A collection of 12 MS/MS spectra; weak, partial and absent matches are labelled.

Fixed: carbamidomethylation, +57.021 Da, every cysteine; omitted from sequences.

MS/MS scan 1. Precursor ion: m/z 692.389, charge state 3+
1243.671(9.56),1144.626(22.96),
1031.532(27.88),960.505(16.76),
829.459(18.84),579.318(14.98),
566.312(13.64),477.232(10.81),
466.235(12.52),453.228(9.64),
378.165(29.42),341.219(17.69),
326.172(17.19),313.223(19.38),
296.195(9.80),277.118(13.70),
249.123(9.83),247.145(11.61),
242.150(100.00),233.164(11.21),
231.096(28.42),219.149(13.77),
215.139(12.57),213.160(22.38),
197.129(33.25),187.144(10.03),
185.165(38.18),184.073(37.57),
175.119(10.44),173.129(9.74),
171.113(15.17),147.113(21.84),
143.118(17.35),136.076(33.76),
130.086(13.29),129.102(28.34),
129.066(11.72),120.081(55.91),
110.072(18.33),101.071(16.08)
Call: GALVLTEFVIAMHLLTSMK via the M+1 peak
P(correct): 99%
Organism: Neurospora crassa
Order not shown by the fragments: G1-A2, L5-V9, H13-L14, T16-M18
Annotated peaks: 242.150 -> b3, 120.081 -> F immonium, 185.165 -> LV-CO internal, 197.129 -> LT-H2O internal, 378.165 -> TEF internal, 231.096 -> TE internal, 129.102 -> y1-H2O, 1031.532 -> y9, 1144.626 -> y10, 213.160 -> LV internal, 147.113 -> y1, 313.223 -> a4, 829.459 -> y7, 110.072 -> H immonium, 341.219 -> b4, 960.505 -> y8, 101.071 -> a2, 579.318 -> y5, 219.149 -> FV-CO internal, 277.118 -> EF internal, 130.086 -> y1-NH3, 215.139 -> LT internal, 466.235 -> y4, 129.066 -> b2, 247.145 -> FV internal, 477.232 -> TEFV internal, 187.144 -> LT-CO internal, 249.123 -> EF-CO internal, 453.228 -> IAMH internal

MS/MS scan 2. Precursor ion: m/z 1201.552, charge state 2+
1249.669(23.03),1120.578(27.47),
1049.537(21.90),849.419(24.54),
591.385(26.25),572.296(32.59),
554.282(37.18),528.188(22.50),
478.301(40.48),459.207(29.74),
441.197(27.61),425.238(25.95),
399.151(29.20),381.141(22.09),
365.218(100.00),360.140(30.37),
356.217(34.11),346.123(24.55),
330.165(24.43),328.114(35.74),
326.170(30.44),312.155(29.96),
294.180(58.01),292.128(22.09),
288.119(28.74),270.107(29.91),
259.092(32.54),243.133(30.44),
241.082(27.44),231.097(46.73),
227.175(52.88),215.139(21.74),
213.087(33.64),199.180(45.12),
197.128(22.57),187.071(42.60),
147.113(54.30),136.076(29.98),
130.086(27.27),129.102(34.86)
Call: GETEEEYQWCLEQQLIAFK via the M+1 peak
P(correct): 80%
Runners-up: GETEEEYQ[Deamidated]WCLEQQLIAFK, probability 10%
A deamidated peptide is hard to tell from a heavier isotope of the unmodified one.
Organism: Neurospora crassa
Annotated peaks (best match): 365.218 -> y3, 294.180 -> y2, 147.113 -> y1, 187.071 -> b2, 478.301 -> y4, 129.102 -> y1-H2O, 360.140 -> ETE internal, 136.076 -> Y immonium, 270.107 -> b3-H2O, 399.151 -> b4-H2O, 288.119 -> b3, 130.086 -> y1-NH3, 591.385 -> y5, 1249.669 -> y10, 528.188 -> b5-H2O

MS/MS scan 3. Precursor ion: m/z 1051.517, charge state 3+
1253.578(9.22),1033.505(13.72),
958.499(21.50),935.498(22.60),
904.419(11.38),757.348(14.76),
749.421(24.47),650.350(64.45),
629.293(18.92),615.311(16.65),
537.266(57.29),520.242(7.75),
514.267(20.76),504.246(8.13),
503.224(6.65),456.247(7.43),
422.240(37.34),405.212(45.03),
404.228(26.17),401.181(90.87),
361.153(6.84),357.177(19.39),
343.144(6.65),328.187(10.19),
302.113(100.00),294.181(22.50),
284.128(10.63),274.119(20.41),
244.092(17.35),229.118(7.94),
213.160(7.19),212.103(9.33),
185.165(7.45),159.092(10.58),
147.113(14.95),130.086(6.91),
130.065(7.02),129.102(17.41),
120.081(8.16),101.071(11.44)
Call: ATGATIVNRVEDLQESDVGTNCGLFEVEK via the M+1 peak
P(correct): 45%
Runners-up: other, probability 55%
Annotated peaks: 129.102 -> y1-H2O, 147.113 -> y1, 101.071 -> Q immonium, 212.103 -> b3-H2O, 1253.578 -> y11, 120.081 -> F immonium, 130.086 -> y1-NH3

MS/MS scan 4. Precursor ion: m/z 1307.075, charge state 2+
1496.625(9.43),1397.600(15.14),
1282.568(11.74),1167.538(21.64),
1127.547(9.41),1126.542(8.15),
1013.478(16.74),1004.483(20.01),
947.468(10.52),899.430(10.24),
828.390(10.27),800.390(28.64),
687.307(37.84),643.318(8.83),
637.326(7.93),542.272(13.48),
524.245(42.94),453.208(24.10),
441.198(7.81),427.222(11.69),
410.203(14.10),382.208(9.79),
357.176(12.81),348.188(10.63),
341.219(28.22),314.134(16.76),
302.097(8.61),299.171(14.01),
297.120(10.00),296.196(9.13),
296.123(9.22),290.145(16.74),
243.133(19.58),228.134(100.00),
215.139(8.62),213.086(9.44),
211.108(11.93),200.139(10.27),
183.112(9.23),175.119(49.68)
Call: LNLETDEGEDVDDYGFLYAYDR via the M+1 peak
P(correct): 99%
Organism: Neurospora crassa
Order not shown by the fragments: L1-N2, E4-V11
Annotated peaks: 228.134 -> b2, 175.119 -> y1, 524.245 -> y4, 687.307 -> y5, 800.390 -> y6, 341.219 -> b3, 453.208 -> y3, 1167.538 -> y9, 1004.483 -> y8, 243.133 -> LE internal, 290.145 -> y2, 1397.600 -> y11, 357.176 -> NLE internal, 211.108 -> b2-NH3, 1282.568 -> y10, 348.188 -> LYA internal, 947.468 -> y7, 200.139 -> a2, 215.139 -> LE-CO internal, 302.097 -> DEG internal

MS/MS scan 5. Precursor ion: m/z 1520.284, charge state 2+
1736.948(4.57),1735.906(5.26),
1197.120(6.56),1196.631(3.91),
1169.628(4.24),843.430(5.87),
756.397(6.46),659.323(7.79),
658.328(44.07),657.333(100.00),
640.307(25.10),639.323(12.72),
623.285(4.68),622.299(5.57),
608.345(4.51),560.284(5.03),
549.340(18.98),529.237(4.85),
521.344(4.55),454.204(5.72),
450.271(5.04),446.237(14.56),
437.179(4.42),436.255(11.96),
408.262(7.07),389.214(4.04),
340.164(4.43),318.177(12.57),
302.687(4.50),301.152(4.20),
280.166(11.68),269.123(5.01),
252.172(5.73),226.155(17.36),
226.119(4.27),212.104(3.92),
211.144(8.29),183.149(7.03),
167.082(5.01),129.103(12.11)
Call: VGS[Phospho]PIIPKPVADKEVSGDVNLSVPNGANGK via the M+1 peak
P(correct): 85%
Runners-up: other, probability 15%
Organism: Neurospora crassa
Order not shown by the fragments: V1-I6, P7-D18, V19-L21, N28-K30
Annotated peaks: 657.333 -> y7, 640.307 -> y7-NH3, 549.340 -> b6-H3PO4, 226.155 -> PK internal, 446.237 -> y5, 318.177 -> y3, 129.103 -> a2, 436.255 -> b5-H3PO4, 211.144 -> PI internal, 183.149 -> PI-CO internal, 756.397 -> y8, 843.430 -> y9, 454.204 -> PNGAN internal, 560.284 -> y6, 269.123 -> PNG internal, 608.345 -> PKPVAD internal, 340.164 -> PNGA internal, 226.119 -> b3-H3PO4, 1169.628 -> y12, 301.152 -> y3-NH3, 389.214 -> y4, 212.104 -> PN internal, 1196.631 -> y24^2

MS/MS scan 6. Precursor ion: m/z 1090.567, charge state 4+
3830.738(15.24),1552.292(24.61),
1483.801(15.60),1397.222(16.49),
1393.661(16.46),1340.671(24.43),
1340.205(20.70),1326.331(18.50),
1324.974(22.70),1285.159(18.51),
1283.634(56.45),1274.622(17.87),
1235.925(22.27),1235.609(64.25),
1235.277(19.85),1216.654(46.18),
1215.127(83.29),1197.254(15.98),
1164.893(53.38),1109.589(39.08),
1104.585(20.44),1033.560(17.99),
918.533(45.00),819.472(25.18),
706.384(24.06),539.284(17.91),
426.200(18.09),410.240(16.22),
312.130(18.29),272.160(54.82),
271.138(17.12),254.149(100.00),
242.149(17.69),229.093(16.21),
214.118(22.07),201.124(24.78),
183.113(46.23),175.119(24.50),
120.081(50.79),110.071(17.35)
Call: LSALGNVIVCNDHTALIHPDLERETEEIIADVLGVEVFR via the M+2 peak
P(correct): 55%
Runners-up: LSALGNVIVCN[Deamidated]DHTALIHPDLERETEEIIADVLGVEVFR via the M+1 peak, probability 20%; LSALGN[Deamidated]VIVCNDHTALIHPDLERETEEIIADVLGVEVFR via the M+1 peak, probability 15%
A deamidated peptide is hard to tell from a heavier isotope of the unmodified one.
Organism: Neurospora crassa
Annotated peaks (best match): 254.149 -> b3-H2O, 1215.127 -> y21^2, 272.160 -> b3, 120.081 -> F immonium, 183.113 -> b2-H2O, 918.533 -> y8, 819.472 -> y7, 201.124 -> b2, 175.119 -> y1, 706.384 -> y6, 214.118 -> NV internal, 1340.205 -> y23^2, 1104.585 -> y10, 1033.560 -> y9, 539.284 -> b6-NH3, 242.149 -> ALG internal, 110.071 -> H immonium, 271.138 -> GNV internal, 410.240 -> y7^2, 1197.254 -> y31^3

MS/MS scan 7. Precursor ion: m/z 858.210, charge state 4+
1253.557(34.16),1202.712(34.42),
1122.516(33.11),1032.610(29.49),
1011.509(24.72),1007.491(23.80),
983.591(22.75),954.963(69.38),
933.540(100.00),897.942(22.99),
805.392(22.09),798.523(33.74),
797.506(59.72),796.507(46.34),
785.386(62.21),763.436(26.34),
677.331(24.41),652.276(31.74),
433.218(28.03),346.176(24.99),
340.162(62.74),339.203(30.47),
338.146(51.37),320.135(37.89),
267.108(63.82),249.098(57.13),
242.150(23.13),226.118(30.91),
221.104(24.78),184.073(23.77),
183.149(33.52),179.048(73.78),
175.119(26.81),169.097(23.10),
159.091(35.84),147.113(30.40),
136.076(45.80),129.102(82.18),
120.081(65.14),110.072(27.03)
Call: EHALLAYTLGVKQLIVAIN[Deamidated]KMDTTQWSQTR
P(correct): 45%
Runners-up: EHALLAYTLGVKQLIVAINKMDTTQWSQTR via the M+1 peak, probability 30%; EHALLAYTLGVKQ[Deamidated]LIVAINKMDTTQWSQTR, probability 15%
A deamidated peptide is hard to tell from a heavier isotope of the unmodified one.
Organism: Neurospora crassa
Annotated peaks (best match): 267.108 -> b2, 249.098 -> b2-H2O, 338.146 -> b3, 136.076 -> Y immonium, 320.135 -> b3-H2O, 159.091 -> W immonium, 1253.557 -> y10, 1122.516 -> y9, 226.118 -> b4^2, 433.218 -> b4-H2O, 110.072 -> H immonium, 175.119 -> y1, 677.331 -> y5, 1007.491 -> y8, 805.392 -> y6

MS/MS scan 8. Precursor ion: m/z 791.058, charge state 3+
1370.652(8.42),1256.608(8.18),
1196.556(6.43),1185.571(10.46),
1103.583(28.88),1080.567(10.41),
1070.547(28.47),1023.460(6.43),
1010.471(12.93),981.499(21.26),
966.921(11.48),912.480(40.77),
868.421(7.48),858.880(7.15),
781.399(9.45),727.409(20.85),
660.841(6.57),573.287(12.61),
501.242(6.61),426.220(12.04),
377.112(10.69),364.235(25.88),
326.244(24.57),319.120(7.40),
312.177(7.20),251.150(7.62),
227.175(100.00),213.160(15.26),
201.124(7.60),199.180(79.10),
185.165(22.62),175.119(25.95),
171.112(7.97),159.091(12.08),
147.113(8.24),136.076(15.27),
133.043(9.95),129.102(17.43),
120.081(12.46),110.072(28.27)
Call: ILVLSECWNADGTPNKFNHR
P(correct): 99%
Organism: Neurospora crassa
Specificity: one end was not made by the enzyme
Order not shown by the fragments: S5-E6, C7-W8, G12-T13, P14-K16
Annotated peaks: 227.175 -> b2, 199.180 -> a2, 912.480 -> y7, 1070.547 -> y9, 110.072 -> H immonium, 175.119 -> y1, 326.244 -> b3, 185.165 -> LV-CO internal, 213.160 -> LV internal, 573.287 -> y4, 120.081 -> F immonium, 159.091 -> W immonium, 426.220 -> y3, 966.921 -> y16^2, 377.112 -> SEC internal, 1185.571 -> y10, 133.043 -> C(cam) immonium, 1370.652 -> y12, 1256.608 -> y11, 201.124 -> LS internal, 312.177 -> y2, 858.880 -> y14^2, 1023.460 -> y17^2

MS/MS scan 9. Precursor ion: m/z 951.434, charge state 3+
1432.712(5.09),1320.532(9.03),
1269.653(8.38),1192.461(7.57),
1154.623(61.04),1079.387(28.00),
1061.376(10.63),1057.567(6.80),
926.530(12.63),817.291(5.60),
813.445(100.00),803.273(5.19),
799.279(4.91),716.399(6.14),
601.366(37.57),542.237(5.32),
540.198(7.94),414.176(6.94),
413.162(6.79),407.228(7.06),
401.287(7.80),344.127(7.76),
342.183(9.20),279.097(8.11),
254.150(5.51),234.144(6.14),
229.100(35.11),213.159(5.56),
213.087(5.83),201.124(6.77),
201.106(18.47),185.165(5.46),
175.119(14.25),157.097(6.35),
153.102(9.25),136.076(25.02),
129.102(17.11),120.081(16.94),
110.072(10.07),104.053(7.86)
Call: EFHQCDFDIAGVYDPMIPDAEILR via the M+1 peak
P(correct): 99%
Organism: Neurospora crassa
Order not shown by the fragments: E1-H3, C5-D6, F7-D8, A10-G11, A20-E21
Annotated peaks: 813.445 -> y7, 1154.623 -> y10, 601.366 -> y5, 229.100 -> PM internal, 1079.387 -> b8, 136.076 -> Y immonium, 201.106 -> PM-CO internal, 129.102 -> GV-CO internal, 120.081 -> F immonium, 175.119 -> y1, 926.530 -> y8, 1061.376 -> b8-H2O, 110.072 -> H immonium, 342.183 -> PMI internal, 1320.532 -> b11, 1269.653 -> y11, 279.097 -> YD internal, 540.198 -> b8^2, 104.053 -> M immonium, 401.287 -> y3, 344.127 -> DPM internal, 1192.461 -> b9, 407.228 -> y7^2, 414.176 -> b3, 1057.567 -> y9, 157.097 -> GV internal, 716.399 -> y6, 213.087 -> DP internal, 817.291 -> b6, 542.237 -> b4, 1432.712 -> y12, 799.279 -> b6-H2O

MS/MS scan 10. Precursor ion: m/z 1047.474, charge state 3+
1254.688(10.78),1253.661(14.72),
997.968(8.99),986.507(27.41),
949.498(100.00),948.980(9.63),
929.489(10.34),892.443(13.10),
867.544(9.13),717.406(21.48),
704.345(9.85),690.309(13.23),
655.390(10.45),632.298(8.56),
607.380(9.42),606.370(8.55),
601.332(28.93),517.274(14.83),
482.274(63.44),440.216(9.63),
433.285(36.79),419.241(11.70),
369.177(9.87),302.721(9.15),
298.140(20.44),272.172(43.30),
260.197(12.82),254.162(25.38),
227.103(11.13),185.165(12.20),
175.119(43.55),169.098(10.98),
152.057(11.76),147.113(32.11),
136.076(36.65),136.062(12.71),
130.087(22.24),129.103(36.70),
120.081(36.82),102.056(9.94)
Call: RSTFVSNATY[Phospho]VDGEYVYNTPNTTGSSTK via the M+1 peak
P(correct): 10%
Runners-up: RSTFVSNATYVDGEYVYNT[Phospho]PNTTGSSTK via the M+1 peak, probability 10%; RSTFVSNAT[Phospho]YVDGEYVYNTPNTTGSSTK via the M+1 peak, probability 5%; RSTFVS[Phospho]NATYVDGEYVYNTPNTTGSSTK via the M+1 peak, probability 5%; other, probability 70%
Too few site-determining ions to place the modification firmly.
Annotated peaks (best match): 120.081 -> F immonium, 129.103 -> y1-H2O, 136.076 -> Y immonium, 147.113 -> y1, 130.087 -> y1-NH3, 892.443 -> y9, 102.056 -> E immonium

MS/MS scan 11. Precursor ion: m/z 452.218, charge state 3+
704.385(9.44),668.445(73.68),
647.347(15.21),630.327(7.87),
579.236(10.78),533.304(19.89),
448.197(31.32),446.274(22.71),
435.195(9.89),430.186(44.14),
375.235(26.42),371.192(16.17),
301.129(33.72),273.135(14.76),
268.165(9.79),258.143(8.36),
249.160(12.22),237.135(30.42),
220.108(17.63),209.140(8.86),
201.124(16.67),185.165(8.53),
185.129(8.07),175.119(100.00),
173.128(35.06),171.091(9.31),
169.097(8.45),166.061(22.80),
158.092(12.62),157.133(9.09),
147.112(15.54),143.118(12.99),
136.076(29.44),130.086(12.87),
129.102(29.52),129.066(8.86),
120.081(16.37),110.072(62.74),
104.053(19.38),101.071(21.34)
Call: HYFMQNSATVR via the M+1 peak
P(correct): 99%
Organism: Neurospora crassa
Order not shown by the fragments: H1-Y2, T9-V10
Annotated peaks: 175.119 -> y1, 110.072 -> H immonium, 430.186 -> b3-H2O, 173.128 -> TV-CO internal, 301.129 -> b2, 448.197 -> b3, 136.076 -> Y immonium, 375.235 -> y3, 446.274 -> y4, 101.071 -> Q immonium, 533.304 -> y5, 104.053 -> M immonium, 201.124 -> TV internal, 120.081 -> F immonium, 647.347 -> y6, 273.135 -> a2, 158.092 -> y1-NH3, 579.236 -> b4

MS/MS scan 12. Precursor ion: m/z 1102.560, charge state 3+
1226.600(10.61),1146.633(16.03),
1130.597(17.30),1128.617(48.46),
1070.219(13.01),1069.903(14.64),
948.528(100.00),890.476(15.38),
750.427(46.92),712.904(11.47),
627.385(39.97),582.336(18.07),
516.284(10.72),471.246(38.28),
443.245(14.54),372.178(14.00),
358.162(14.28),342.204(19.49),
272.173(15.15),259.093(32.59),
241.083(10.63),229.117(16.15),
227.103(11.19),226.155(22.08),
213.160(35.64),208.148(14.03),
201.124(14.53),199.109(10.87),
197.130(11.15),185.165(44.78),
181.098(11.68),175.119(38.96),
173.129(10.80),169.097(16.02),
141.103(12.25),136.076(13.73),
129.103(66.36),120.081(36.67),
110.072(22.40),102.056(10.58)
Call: IVEEITEEEVKKPEEPKAPT[Phospho]PTPAPAAAPR via the M+1 peak
P(correct): 90%
Organism: Neurospora crassa
Order not shown by the fragments: I1-V2, I5-A18, P19-T20, P21-T22, P23-A24, P25-A28
Annotated peaks: 948.528 -> y10, 1128.617 -> y12-H3PO4, 750.427 -> y8, 185.165 -> a2, 175.119 -> y1, 471.246 -> b4, 213.160 -> b2, 259.093 -> EE internal, 226.155 -> KP internal, 342.204 -> b3, 582.336 -> y6, 229.117 -> VE internal, 169.097 -> AP internal, 890.476 -> y18-H3PO4^2, 272.173 -> y2, 201.124 -> VE-CO internal, 358.162 -> VEE internal, 372.178 -> EEI internal, 141.103 -> AP-CO internal, 181.098 -> PT-H2O internal, 712.904 -> y15-H3PO4^2, 227.103 -> PE internal, 199.109 -> PT internal, 516.284 -> y11-H3PO4^2, 241.083 -> EE-H2O internal, 1226.600 -> y12, 102.056 -> E immonium

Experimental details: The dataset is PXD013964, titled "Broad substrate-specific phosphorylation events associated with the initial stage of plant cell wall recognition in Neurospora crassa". The biological material was derived from Neurospora crassa. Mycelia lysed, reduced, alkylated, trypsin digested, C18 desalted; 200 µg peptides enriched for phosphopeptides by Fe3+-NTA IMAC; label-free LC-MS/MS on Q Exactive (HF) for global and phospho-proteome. Digestion protease: trypsin.